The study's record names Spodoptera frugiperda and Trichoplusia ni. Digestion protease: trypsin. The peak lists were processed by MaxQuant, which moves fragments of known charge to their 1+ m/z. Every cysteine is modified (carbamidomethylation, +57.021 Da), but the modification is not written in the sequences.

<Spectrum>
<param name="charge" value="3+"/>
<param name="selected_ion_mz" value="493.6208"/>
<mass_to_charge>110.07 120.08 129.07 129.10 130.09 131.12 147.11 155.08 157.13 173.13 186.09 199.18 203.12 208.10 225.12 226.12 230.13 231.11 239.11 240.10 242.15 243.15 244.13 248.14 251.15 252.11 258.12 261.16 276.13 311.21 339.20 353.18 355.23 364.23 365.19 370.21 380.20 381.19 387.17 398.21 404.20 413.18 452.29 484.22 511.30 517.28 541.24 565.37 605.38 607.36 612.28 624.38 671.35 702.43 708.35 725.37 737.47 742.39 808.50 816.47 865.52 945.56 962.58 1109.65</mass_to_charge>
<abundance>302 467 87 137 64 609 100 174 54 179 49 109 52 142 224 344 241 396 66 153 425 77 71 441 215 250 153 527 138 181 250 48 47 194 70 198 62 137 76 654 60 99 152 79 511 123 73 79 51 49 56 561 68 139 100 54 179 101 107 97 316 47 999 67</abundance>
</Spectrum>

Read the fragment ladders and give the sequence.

The precursor has m/z 493.6208 and charge 3+, which gives a neutral mass of 1477.841 Da.

y series read C-terminus first; origin at water plus a proton (19.018):
y1 147.11: +128.09 = K
y2 261.16: +114.05 = N
y3 398.21: +137.05 = H
y4 511.30: +113.09 = L/I
y5 624.38: +113.08 = L/I
y6 737.47: +113.09 = L/I
y7 808.50: +71.03 = A
y8 865.52: +57.02 = G
y9 962.58: +97.06 = P
y10 1109.65: +147.07 = F
Step from the last y ion to MH+: 369.20 = an unassigned stretch

b ladder from the N-terminus, baseline proton = 1.007:
b2 242.15: +241.14 = a gap, perhaps L/I + Q
b3 370.21: +128.06 = Q
b4 517.28: +147.07 = F
b6 671.35: +154.07 = a gap, perhaps G + P
b7 742.39: +71.04 = A

Combined: <241.14>QFPGALLLHNK. These steps give only the mass of each gap. Leu and Ile weigh the same, so both are written L.

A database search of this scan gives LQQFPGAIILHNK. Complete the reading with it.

241.14 Da is LQ, whose residues add up to 241.143.
Its calculated mass is 1477.841 Da, and the precursor gives 1477.841.

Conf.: 0.99
Peaks accounted for: 962.58 [y9] | 398.21 [y3] | 624.38 [y5] | 261.16 [y2] | 511.30 [y4] | 120.08 [imm(F)] | 248.14 [int(QF-28)] | 242.15 [b2] | 226.12 [int(PGA)] | 865.52 [y8] | 110.07 [imm(H)] | 339.20 [int(PGAI)] | 252.11 [int(HN)] | 225.12 [b2-17] | 251.15 [int(LH)] | 370.21 [b3] | 364.23 [int(ILH)] | 737.47 [y6] | 155.08 [int(PG)] | 452.29 [int(PGAII)] | 276.13 [int(QF)] | 381.19 [y3-17] | 129.10 [y1-18] | 517.28 [b4] | 808.50 [y7] | 742.39 [b7] | 147.11 [y1] | 129.07 [int(GA)] | 565.37 [int(PGAIIL)] | 244.13 [y2-17] | 365.19 [int(LHN)] | 671.35 [b6] | 1109.65 [y10] | 130.09 [y1-17] | 380.20 [y3-18] | 404.20 [int(QQF)] | 725.37 [b7-17] | 607.36 [y5-17] | 353.18 [b3-17] | 355.23 [int(GAII)]